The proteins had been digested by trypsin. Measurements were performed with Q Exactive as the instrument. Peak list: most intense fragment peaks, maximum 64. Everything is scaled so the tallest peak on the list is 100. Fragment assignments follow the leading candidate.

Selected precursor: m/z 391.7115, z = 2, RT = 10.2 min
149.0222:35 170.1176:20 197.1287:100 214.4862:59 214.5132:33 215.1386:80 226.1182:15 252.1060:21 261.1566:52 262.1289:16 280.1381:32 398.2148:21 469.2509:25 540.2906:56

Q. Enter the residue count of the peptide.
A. The peptide has 7 residues.

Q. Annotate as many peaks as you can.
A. [(261.1566, "y_2"), (398.2148, "y_3"), (469.2509, "y_4"), (540.2906, "y_5"), (215.1386, "a_2"), (280.1381, "internal-AAH")]

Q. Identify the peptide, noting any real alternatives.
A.
1. EIAAHNK: 0.99

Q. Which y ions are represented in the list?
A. y2, y3, y4 and y5.